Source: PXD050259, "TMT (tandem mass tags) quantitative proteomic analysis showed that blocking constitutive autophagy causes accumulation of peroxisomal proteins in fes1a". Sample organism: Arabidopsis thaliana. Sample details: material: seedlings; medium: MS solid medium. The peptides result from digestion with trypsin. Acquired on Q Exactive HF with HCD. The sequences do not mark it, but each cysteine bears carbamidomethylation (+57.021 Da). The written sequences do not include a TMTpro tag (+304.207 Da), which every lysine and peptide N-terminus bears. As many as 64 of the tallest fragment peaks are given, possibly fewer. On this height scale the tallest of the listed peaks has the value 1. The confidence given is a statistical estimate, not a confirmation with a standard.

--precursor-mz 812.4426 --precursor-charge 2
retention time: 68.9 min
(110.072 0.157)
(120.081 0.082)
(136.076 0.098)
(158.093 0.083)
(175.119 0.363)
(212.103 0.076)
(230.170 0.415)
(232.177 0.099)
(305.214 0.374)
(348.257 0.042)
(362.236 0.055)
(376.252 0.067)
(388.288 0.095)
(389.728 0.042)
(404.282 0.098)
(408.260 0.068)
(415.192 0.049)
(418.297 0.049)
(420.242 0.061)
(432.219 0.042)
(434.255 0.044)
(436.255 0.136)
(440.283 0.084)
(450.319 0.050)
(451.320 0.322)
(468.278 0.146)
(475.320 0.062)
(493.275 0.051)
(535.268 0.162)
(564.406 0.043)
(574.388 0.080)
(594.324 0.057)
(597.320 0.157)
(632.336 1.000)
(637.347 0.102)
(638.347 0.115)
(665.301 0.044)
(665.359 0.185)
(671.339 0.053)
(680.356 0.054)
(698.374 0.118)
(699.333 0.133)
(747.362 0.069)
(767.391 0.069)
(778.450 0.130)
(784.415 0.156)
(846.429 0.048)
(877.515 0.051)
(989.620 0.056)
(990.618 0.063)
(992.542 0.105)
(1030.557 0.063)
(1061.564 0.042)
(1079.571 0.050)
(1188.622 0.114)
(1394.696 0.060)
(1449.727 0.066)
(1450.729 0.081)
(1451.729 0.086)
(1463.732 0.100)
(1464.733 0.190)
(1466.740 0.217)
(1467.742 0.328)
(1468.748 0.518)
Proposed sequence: MGTAIVDSIQER
ID confidence: 0.99
Also possible: n/a
PTMs: only the fixed ones
Theoretical neutral mass: 1622.8622 Da
Error: +5.2 ppm
Share of listed intensity explained: 37%
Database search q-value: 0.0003
Organism: Arabidopsis thaliana
Measured neutral mass: 1622.871 Da
Order not shown by the fragments: Q10-E11
Ions assigned: 175.119 y1 +R, 432.219 y3 +QE, 632.336 y5 +SI, 747.362 y6 +D, 846.429 y7 +V, 1030.557 y9 +AI, 1188.622 y11 +GT, 436.255 b1 +M, 493.275 b2 +G, 594.324 b3 +T, 665.359 b4 +A, 778.450 b5 +I, 877.515 b6 +V, 992.542 b7 +D, 1079.571 b8 +S, 158.093 y1-NH3, 415.192 y3-NH3, 1061.564 b8-H2O, 408.260 a1, 305.214 tag ion